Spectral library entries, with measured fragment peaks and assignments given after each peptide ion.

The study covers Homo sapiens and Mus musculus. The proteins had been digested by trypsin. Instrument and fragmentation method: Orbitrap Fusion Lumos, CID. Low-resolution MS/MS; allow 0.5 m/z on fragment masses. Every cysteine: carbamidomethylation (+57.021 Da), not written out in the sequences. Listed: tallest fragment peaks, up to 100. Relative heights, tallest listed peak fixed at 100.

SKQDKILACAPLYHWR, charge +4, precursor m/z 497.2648
216.2	10% (b2)
331.3	5%
336.8	11%
341.9	10%
350.8	20% (b6^2)
361.2	14% (y2)
368.4	5%
391.9	7%
393.1	10%
393.8	6%
398.7	9%
407.3	16% (b7^2)
428.6	5%
429.5	14%
430.3	11%
436.4	28%
437.4	7%
443.1	13% (b8^2)
452.2	6%
456.0	8%
459.2	11% (b4)
460.4	6%
461.3	10%
463.3	5%
466.1	5%
467.5	19%
468.4	6%
470.0	5%
471.5	15%
472.4	31%
474.0	12%
475.7	15%
477.3	9%
478.2	9%
479.0	38%
480.1	31%
481.2	11%
482.2	6%
483.0	8%
484.3	11%
485.2	11%
486.1	12%
487.1	13%
488.2	31%
489.0	25%
489.8	13%
490.8	24%
491.7	15%
506.4	12%
507.3	7%
523.1	8% (b9^2)
542.7	10%
543.7	8%
544.7	9%
545.7	6%
546.6	10%
547.3	13%
548.6	26%
549.4	10%
551.7	30% (y8^2)
552.4	20%
553.2	6%
554.3	7%
558.4	17% (b10^2)
559.5	7%
562.6	6%
563.4	15%
564.5	6%
570.0	36%
570.9	14%
575.3	6%
578.3	6%
579.5	5%
585.3	100%
586.0	24%
587.5	81% (y9^2 or b5)
588.3	15%
591.3	79% (y14^3)
592.4	5%
596.3	8%
598.5	9%
602.7	8%
607.0	7% (b11^2)
614.7	9%
615.3	6%
644.0	54% (y10^2)
645.0	58%
646.1	7%
661.3	12% (y4)
662.4	6% (y4 iso1)
663.5	19% (b12^2)
664.4	6%
683.4	5%
693.0	5%
700.5	19% (b6 or y11^2)
745.5	6%
748.4	8%
771.5	5%
871.5	15% (y6)
872.5	7% (y6 iso1)
Match confidence: 99%